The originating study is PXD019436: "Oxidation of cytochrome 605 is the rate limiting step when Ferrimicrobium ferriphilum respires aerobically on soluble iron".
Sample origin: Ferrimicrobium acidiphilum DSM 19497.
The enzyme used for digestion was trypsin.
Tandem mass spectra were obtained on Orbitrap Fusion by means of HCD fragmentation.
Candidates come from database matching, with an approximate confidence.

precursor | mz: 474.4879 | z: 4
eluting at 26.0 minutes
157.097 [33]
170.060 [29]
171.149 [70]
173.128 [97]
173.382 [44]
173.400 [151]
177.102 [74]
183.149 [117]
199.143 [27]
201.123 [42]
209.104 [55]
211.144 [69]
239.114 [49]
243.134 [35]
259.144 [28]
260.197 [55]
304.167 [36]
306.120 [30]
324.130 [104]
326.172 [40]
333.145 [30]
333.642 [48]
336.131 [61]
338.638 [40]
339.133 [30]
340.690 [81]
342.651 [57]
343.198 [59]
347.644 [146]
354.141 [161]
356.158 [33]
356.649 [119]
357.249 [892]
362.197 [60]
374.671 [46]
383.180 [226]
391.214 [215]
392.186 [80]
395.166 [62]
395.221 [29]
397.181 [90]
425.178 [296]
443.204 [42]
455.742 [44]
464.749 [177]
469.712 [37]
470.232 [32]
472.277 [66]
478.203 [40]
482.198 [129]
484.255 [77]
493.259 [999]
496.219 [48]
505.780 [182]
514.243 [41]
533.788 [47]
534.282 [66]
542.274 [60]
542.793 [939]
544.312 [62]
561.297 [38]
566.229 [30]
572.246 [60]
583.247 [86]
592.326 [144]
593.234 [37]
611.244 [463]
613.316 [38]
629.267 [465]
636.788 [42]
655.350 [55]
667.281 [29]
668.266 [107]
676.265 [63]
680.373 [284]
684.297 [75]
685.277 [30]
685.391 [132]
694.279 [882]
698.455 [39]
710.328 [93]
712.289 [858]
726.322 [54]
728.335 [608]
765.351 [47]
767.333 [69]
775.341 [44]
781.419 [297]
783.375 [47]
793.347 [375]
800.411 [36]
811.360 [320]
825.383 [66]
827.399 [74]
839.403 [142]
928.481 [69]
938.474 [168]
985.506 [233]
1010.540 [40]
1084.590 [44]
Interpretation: SEHAGETVVGFTHADPIK (almost certain, 99%)
Modifications: none
Calculated mass: 1893.9221 Da
Cleavages seen: 13 of 17
Precursor neutral mass: 1893.922 Da
Order not shown by the fragments: S1-H3, H13-A14, I17-K18
Interpreted peaks:
  157.097 internal-VG
  171.149 internal-VV-CO
  173.128 internal-TV-CO
  183.149 internal-PI-CO
  199.143 internal-VV
  201.123 internal-TV
  209.104 internal-HA
  211.144 internal-PI
  239.114 internal-TH
  260.197 y2
  304.167 internal-VGF
  324.130 internal-HAD
  326.172 internal-DPI
  336.131 b3-H2O
  340.690 y6^2
  347.644 b7-H2O^2
  354.141 b3
  356.649 b7^2
  357.249 y3
  362.197 y10^3
  391.214 y7^2
  395.166 internal-EHAG
  395.221 y11^3
  397.181 b8-H2O^2
  425.178 b4
  443.204 internal-GFTH
  455.742 y8-H2O^2
  464.749 y8^2
  470.232 p-NH3^4
  472.277 y4
  482.198 b5
  484.255 y9-H2O^2
  493.259 y9^2
  533.788 y10-H2O^2
  534.282 y10-NH3^2
  542.793 y10^2
  583.247 a6
  592.326 y11^2
  593.234 b6-H2O
  611.244 b6
  680.373 y6
  684.297 a7
  694.279 b7-H2O
  712.289 b7
  781.419 y7
  793.347 b8-H2O
  811.360 b8
  928.481 y8
  985.506 y9